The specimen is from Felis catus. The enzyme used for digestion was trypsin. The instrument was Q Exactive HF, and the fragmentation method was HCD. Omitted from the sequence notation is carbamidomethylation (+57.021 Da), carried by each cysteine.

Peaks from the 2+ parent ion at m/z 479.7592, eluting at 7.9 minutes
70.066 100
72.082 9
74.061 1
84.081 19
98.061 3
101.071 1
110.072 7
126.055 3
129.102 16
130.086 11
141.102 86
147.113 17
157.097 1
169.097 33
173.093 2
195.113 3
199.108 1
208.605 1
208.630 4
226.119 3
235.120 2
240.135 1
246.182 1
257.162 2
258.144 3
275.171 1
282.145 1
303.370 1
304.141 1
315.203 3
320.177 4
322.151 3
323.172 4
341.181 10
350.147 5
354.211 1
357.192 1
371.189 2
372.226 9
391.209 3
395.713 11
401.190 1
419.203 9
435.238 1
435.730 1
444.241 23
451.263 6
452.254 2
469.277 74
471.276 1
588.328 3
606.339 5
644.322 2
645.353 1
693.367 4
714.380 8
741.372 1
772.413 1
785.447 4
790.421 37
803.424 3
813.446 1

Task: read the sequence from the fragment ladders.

In neutral form, the 2+ precursor at m/z 479.7592 has a mass of 957.504 Da.

y ions in order from the C-terminus, measured from water plus a proton (19.018):
y1 147.113: +128.095 = K
y2 275.171: +128.058 = Q
y3 372.226: +97.055 = P
y4 469.277: +97.051 = P
y5 606.339: +137.062 = H
y6 693.367: +87.028 = S
y7 790.421: +97.054 = P
Subtract the last y ion from the whole peptide (MH+): 168.09 = a gap consistent with A + P

Putting the steps together: {168.09}PSHPPQK. This is not a full sequence.

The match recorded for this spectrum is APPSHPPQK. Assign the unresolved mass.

168.09 = AP (calculated 168.090)
Total: 957.503 Da calculated, 957.504 Da from the precursor.

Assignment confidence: 99%
Identified fragments:
m/z 70.066: imm(P)
m/z 141.102: a(2)
m/z 469.277: y(4)
m/z 790.421: y(7)
m/z 169.097: b(2)
m/z 444.241: y(8)(2+)
m/z 84.081: imm(K-NH3)
m/z 147.113: y(1)
m/z 129.102: y(1)-H2O
m/z 130.086: y(1)-NH3
m/z 395.713: y(7)(2+)
m/z 419.203: int. PPSH
m/z 372.226: y(3)
m/z 110.072: imm(H)
m/z 451.263: y(4)-H2O
m/z 606.339: y(5)
m/z 323.172: int. PPQ
m/z 693.367: y(6)
m/z 195.113: int. PP
m/z 322.151: int. PSH
m/z 226.119: int. PQ
m/z 258.144: y(2)-NH3
m/z 452.254: y(4)-NH3
m/z 235.120: int. HP
m/z 257.162: y(2)-H2O
m/z 435.730: y(8)-NH3(2+)
m/z 772.413: y(7)-H2O
m/z 304.141: int. PSH-H2O
m/z 101.071: imm(Q)
m/z 435.238: y(8)-H2O(2+)
m/z 275.171: y(2)
m/z 282.145: int. PPS
m/z 354.211: y(3)-H2O